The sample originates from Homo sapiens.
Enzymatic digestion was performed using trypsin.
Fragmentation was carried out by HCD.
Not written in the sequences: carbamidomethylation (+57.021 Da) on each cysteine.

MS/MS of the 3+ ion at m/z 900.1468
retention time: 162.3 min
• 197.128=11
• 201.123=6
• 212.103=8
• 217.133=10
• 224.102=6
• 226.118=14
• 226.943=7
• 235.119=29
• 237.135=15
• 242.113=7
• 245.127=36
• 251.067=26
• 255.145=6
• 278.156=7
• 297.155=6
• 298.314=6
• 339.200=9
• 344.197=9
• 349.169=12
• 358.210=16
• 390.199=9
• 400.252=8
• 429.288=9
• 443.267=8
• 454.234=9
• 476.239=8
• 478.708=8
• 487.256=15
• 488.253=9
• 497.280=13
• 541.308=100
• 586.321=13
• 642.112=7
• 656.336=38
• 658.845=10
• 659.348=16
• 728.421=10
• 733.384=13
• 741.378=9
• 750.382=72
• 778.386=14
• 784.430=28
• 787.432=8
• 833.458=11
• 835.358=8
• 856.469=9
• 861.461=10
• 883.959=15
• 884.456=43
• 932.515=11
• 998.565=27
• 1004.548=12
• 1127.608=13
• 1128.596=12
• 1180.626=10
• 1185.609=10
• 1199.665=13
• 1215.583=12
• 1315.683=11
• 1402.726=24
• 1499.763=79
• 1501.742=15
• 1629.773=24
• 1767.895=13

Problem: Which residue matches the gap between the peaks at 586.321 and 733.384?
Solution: Gap: 147.063 | Match: phenylalanine (F) | Residue mass: 147.068

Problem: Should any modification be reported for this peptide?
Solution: No, nothing to report.

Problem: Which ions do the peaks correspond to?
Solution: 541.308 = y5 | 656.336 = y6 | 784.430 = y7 | 998.565 = y9 | 1127.608 = y10 | 1315.683 = y12 | 1499.763 = y14 | 750.382 = y14++ | 883.959 = y17++ | 197.128 = b2 | 344.197 = b3 | 586.321 = b5 | 733.384 = b6 | 932.515 = b8 | 1199.665 = b11 | 255.145 = y2-NH3 | 741.378 = y14-H2O++ | 217.133 = int. PF-CO | 224.102 = int. PSG-H2O | 226.118 = int. APG | 242.113 = int. PSG | 245.127 = int. PF | 339.200 = int. APGI | 358.210 = int. PFL | 390.199 = int. FLE | 487.256 = int. PFLE

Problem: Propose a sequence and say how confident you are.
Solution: VPFLEFKAPGIPSGMETLKDTPAPR
Confidence in the match: firm

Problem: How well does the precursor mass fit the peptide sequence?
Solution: With a calculated m/z of 900.1473, the error comes to -0.5 ppm.

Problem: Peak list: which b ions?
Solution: b2, b3, b5, b6, b8 and b11.

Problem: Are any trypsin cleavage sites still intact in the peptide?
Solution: 2 missed: after K7 and K19.

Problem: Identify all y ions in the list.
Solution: y5, y6, y7, y9, y10, y12, y14 and y17.